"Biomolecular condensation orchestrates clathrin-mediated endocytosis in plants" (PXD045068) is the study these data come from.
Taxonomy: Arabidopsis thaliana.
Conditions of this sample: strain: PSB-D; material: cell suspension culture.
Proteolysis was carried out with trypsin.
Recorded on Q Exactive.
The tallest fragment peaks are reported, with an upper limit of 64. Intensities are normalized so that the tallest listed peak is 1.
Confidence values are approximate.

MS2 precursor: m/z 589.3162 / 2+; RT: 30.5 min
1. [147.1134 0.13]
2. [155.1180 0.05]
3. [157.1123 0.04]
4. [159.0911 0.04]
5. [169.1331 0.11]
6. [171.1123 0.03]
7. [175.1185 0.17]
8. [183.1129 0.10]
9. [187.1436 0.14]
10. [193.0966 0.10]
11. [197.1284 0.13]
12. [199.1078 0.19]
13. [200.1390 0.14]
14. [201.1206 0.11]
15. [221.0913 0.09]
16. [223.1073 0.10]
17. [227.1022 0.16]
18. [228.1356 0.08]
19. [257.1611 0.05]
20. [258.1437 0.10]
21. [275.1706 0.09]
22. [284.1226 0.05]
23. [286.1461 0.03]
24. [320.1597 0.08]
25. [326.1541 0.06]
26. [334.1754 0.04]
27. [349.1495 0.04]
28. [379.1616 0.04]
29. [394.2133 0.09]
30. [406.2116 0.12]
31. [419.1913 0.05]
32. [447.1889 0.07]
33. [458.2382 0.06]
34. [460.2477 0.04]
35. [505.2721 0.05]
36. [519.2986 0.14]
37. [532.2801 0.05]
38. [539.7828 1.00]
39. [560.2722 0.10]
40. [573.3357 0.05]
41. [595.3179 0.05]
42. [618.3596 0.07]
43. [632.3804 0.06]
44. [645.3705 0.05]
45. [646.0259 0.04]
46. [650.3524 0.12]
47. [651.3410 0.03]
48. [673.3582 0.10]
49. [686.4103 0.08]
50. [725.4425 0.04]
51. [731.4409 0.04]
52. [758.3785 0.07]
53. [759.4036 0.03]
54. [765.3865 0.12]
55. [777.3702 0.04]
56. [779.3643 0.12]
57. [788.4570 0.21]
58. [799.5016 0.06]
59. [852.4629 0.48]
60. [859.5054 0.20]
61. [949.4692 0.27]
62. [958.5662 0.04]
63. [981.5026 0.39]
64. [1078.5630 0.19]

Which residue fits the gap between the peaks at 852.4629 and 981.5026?
The distance between the peaks is 129.0397, which fits the residue mass of glutamate (E), 129.0426.

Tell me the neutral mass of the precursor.
The calculation (m/z − 1.00728) × 2 returns 1176.618 Da.

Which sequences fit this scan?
{"VPEGYILMQK": "99%"}

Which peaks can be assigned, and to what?
mz,ion
539.7828,y9++
852.4629,y7
981.5026,y8
1078.5630,y9
199.1078,internal PE-CO
227.1022,internal PE
519.2986,y4
197.1284,b2
147.1134,y1
406.2116,y3
169.1331,a2
673.3582,internal PEGYIL
560.2722,internal PEGYI
193.0966,internal GY-CO
258.1437,y2-NH3
221.0913,internal GY
275.1706,y2
447.1889,internal PEGY
632.3804,y5
284.1226,internal PEG
257.1611,y2-H2O
334.1754,internal GYI